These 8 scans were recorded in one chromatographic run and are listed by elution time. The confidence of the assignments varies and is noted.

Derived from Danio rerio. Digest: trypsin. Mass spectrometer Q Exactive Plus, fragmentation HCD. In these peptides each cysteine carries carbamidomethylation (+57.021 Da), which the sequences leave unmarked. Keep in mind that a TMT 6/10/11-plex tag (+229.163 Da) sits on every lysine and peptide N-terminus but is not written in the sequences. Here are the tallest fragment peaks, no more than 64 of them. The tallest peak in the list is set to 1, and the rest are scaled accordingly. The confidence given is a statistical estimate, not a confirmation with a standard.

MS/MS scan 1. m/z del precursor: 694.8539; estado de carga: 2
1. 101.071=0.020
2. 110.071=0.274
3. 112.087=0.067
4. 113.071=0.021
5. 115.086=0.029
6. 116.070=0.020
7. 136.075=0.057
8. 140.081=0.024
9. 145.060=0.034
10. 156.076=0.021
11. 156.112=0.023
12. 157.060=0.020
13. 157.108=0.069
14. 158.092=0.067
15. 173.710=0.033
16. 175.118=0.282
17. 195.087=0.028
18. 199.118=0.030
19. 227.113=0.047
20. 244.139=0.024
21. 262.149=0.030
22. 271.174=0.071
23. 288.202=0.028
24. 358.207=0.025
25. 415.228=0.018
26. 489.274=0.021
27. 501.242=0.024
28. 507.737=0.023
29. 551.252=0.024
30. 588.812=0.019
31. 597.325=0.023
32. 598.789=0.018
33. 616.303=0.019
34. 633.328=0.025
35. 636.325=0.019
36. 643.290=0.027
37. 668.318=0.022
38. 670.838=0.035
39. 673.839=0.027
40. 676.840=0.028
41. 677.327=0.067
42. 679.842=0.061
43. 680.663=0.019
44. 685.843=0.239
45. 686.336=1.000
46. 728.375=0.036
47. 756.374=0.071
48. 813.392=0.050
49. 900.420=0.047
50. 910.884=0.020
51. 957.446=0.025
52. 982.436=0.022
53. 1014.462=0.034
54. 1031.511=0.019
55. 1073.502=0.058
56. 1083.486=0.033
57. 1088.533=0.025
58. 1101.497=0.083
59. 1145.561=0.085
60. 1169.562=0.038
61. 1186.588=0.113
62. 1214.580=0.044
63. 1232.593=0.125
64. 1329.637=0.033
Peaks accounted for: -
Sequence: unknown

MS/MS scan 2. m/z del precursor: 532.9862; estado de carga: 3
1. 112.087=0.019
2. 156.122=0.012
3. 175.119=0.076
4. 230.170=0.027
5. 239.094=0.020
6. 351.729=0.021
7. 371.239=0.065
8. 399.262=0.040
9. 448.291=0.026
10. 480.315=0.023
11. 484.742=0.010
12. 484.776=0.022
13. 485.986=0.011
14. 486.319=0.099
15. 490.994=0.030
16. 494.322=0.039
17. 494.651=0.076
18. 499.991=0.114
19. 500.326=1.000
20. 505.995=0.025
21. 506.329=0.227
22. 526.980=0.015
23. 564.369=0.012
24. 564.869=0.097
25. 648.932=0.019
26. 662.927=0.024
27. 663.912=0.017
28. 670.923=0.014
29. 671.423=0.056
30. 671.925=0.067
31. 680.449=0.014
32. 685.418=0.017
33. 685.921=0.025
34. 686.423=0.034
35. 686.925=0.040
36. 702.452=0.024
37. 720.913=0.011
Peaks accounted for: -
Sequence: no peptide assigned

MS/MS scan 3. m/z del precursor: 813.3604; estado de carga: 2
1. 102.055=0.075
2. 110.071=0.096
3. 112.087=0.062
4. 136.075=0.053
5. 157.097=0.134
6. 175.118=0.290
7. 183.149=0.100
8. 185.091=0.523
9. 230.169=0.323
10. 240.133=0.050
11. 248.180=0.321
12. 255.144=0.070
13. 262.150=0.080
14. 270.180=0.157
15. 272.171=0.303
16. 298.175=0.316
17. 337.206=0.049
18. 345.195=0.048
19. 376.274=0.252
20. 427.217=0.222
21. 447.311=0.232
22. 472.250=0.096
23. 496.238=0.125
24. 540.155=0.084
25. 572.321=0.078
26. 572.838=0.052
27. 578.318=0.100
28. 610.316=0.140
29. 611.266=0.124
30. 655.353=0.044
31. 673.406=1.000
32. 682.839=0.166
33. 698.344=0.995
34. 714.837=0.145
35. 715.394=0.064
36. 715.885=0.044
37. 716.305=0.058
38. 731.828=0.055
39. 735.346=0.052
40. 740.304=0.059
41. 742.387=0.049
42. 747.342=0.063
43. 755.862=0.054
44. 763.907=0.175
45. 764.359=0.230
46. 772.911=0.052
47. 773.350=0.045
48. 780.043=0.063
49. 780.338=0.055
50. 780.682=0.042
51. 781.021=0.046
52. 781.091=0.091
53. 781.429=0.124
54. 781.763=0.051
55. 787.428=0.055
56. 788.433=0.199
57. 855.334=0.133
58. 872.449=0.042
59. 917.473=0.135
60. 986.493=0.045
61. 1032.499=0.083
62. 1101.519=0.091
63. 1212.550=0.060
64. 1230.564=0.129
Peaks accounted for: -
Sequence: no confident match

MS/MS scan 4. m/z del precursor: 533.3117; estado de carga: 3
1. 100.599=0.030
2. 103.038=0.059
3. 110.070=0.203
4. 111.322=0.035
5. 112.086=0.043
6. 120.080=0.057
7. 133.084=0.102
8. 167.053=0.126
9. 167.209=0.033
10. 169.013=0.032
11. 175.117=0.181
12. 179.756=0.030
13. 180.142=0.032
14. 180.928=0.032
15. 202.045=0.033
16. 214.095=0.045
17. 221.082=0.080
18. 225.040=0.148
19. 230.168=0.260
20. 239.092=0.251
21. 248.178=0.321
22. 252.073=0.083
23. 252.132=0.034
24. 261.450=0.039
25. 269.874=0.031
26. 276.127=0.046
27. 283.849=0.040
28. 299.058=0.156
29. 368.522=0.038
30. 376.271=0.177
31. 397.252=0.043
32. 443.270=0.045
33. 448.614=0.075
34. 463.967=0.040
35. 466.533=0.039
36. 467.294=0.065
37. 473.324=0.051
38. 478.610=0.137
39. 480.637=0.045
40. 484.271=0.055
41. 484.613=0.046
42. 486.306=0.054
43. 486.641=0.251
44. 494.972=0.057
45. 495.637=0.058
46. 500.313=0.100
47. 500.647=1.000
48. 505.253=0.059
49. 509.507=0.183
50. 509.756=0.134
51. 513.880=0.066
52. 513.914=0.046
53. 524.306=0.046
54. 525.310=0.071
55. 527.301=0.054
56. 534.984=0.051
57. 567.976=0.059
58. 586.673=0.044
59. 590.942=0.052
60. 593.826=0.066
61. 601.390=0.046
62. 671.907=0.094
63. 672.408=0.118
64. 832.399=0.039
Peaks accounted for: -
Sequence: no peptide assigned

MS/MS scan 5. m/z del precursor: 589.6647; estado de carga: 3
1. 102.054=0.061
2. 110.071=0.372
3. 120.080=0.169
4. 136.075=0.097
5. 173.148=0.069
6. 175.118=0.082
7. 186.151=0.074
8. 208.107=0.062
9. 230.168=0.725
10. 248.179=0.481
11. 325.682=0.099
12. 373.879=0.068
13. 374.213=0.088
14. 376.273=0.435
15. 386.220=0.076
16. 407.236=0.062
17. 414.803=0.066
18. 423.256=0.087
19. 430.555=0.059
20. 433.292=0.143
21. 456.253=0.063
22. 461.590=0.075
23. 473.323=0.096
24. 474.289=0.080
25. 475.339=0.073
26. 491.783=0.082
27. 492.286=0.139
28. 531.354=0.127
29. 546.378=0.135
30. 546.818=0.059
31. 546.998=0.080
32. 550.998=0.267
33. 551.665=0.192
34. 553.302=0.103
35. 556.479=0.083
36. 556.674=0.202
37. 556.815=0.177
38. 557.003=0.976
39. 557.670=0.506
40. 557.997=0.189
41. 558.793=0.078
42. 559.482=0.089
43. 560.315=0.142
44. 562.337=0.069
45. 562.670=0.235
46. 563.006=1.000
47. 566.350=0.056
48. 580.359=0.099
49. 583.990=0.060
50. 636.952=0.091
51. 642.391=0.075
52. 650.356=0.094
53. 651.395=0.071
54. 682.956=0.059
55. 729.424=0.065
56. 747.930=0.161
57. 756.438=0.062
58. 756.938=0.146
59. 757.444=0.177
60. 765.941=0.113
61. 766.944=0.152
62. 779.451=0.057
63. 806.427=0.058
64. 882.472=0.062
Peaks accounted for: imm(F) = 120.080, cleaved tag = 230.168, y1 = 376.273, b2-H3PO4 = 386.220, y2 = 433.292, precursor-H3PO4+++ = 557.003, b5++ = 558.793, y3 = 580.359, y7++ = 642.391, y4 = 651.395, y5 = 779.451
Sequence: S[Phospho]SFKQAFGK, uncertain, 45%; alternatively SS[Phospho]FKQAFGK, uncertain, 45%
Positional isomers that this scan does not fully resolve.
Protein: Neuron navigator 2 isoform X1 (nav2b, A0A8M9P6R4)

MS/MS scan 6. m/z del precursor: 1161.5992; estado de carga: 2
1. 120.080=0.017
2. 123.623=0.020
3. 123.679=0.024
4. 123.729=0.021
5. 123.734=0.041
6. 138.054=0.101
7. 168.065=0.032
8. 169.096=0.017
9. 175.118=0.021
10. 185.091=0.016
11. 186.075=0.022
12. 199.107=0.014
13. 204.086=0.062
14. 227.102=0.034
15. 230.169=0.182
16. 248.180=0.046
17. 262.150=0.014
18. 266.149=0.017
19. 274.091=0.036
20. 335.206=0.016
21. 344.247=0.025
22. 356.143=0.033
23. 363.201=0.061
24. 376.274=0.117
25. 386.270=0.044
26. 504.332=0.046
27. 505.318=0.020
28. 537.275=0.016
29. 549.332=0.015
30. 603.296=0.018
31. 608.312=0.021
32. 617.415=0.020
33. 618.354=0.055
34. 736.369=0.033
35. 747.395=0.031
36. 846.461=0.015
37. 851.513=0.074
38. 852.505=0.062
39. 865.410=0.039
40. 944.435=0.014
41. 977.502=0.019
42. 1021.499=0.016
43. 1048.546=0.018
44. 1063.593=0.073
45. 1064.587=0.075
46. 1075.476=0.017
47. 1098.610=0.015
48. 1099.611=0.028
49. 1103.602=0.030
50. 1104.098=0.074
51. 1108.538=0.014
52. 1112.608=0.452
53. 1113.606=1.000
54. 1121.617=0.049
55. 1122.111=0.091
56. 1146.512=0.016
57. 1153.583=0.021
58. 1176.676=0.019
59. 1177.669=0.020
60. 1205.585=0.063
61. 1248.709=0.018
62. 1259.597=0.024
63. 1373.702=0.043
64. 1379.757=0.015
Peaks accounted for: imm(F) = 120.080, cleaved tag = 230.169, y1 = 376.274, b1 = 386.270, y2 = 504.332, b2 = 549.332, y3 = 617.415, b3-H3PO4 = 618.354, b4-H3PO4 = 747.395, b5-H3PO4 = 846.461, y5 = 851.513, b5 = 944.435, b6-H3PO4 = 977.502, b7-H3PO4 = 1048.546, y7 = 1063.593, y7 M+1 = 1064.587, b6 = 1075.476, precursor-H3PO4++ = 1112.608, b7 = 1146.512, y8 = 1176.676, y8 M+1 = 1177.669, b8 = 1259.597, b10-H3PO4 = 1373.702
Sequence: RYS[Phospho]EVMALPDSFIQK, secure, 99%
Share of listed intensity explained: 38%
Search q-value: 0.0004
Protein: Pyruvate kinase (pklr, Q7SXK3)

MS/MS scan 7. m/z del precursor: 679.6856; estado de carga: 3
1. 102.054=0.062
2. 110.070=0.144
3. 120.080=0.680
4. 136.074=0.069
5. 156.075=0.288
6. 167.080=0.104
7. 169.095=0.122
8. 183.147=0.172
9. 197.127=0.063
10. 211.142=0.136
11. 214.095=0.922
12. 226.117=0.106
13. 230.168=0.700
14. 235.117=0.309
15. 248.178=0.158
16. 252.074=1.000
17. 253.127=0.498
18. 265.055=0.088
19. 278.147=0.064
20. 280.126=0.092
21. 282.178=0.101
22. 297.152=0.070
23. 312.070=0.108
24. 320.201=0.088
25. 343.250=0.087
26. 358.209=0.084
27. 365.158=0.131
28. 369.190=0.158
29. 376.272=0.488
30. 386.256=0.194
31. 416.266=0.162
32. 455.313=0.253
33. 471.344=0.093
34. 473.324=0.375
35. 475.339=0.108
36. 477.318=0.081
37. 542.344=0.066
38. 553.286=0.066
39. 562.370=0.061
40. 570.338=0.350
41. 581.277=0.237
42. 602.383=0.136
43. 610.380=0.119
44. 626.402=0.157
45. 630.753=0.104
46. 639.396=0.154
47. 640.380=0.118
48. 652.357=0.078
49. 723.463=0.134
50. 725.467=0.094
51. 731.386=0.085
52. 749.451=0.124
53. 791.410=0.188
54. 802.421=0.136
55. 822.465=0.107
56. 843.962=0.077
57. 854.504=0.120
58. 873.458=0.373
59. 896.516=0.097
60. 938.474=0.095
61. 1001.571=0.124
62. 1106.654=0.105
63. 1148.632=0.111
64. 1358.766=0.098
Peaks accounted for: -
Sequence: unassigned

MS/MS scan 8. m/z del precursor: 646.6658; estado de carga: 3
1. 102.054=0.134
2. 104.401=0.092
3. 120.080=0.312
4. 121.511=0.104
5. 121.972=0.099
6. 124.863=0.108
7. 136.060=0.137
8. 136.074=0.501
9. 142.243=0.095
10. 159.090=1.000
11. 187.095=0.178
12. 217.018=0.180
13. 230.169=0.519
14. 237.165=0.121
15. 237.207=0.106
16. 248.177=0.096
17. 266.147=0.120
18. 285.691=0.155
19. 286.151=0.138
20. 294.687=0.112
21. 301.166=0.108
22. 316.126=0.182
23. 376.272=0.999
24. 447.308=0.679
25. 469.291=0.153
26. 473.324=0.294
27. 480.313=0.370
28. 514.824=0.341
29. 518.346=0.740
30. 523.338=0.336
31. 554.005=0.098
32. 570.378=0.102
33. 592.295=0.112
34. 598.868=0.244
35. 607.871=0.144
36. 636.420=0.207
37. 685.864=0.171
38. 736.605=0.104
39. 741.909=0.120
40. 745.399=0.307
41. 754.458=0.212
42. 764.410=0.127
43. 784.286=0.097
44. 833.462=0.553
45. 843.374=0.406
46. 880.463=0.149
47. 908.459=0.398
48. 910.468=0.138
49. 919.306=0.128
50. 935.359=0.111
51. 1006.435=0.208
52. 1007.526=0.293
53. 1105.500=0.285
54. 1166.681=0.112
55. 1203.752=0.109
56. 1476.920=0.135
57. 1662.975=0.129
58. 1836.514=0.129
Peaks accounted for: imm(E) = 102.054, imm(F) = 120.080, imm(Y) = 136.074, imm(W) = 159.090, cleaved tag = 230.169, internal-VW = 286.151, internal-WE = 316.126, y1 = 376.272, y2 = 447.308, b3-H3PO4 = 469.291, y3 = 518.346, b5-H3PO4 = 745.399, y5 = 833.462, b5 = 843.374, b6-H3PO4 = 908.459, b6 = 1006.435, b7-H3PO4 = 1007.526, b7 = 1105.500
Sequence: GLS[Phospho]FEYVWEAAK, secure, 98%
Share of listed intensity explained: 56%
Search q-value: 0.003
Protein: Serine/threonine-protein kinase LMTK2 (lmtk2, E7EZL0)